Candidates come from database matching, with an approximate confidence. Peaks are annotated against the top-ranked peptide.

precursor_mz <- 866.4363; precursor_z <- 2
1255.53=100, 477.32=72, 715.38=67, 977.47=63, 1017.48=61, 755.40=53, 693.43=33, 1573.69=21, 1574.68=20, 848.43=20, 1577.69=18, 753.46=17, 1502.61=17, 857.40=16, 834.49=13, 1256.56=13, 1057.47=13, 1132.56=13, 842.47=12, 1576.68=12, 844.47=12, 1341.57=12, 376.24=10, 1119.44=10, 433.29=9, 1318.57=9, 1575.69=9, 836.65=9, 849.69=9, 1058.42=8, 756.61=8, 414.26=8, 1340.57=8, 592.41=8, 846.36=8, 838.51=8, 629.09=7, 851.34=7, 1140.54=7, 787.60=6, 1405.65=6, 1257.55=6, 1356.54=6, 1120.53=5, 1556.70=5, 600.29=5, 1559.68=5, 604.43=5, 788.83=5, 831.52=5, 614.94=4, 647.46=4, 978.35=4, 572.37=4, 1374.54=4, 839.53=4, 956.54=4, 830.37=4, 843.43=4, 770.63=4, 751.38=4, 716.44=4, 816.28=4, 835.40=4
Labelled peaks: 376.24 [y(1)], 477.32 [y(2)], 592.41 [y(3)], 755.40 [y(4)], 1017.48 [y(6)], 1132.56 [y(7)], 1318.57 [y(8)], 1405.65 [y(9)], 414.26 [b(2)], 600.29 [b(3)], 715.38 [b(4)], 977.47 [b(6)], 1140.54 [b(7)], 1255.53 [b(8)], 1356.54 [b(9)], 844.47 [b(5)-18], 572.37 [a(3)], 857.40 [p-18^2+], 716.44 [b(4) iso1], 978.35 [b(6) iso1], 1256.56 [b(8) iso1]
What it could be:
1. [+229.1629]-PSWDFDYDTK[+229.1629] | 99%
PTMs: a TMT 6/10/11-plex tag on the N-terminus and a TMT 6/10/11-plex tag on K10 | Monoisotopic mass: 1730.8557 Da | Bond coverage: 8 of 9 | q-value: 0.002 | From protein: Protocadherin Fat 1 (FAT1, Q14517) | Protein positions: 4326-4335 | Order taken from the database: F5-D6

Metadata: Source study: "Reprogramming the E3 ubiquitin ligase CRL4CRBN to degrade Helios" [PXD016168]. The sample analysed here came from Homo sapiens. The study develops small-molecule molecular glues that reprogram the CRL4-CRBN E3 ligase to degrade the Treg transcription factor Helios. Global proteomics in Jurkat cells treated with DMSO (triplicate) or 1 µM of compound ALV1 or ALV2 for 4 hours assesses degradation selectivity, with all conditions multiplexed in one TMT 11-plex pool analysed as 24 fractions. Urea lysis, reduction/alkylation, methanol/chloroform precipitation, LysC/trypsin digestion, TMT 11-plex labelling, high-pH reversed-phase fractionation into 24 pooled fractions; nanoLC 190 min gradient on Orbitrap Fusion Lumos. Sample conditions: run type: fraction series; strain: Jurkat; material: cells; health: T-cell acute lymphoblastic leukemia cell line; time: 4 hours; tmt channels: vehicle (DMSO) x3, ALV1 1 µM, ALV2 1 µM; fraction: 4. Enzyme: trypsin. Spectra from Orbitrap Fusion Lumos, fragmentation method CID. Fragment masses are of low resolution, good to about 0.5 m/z.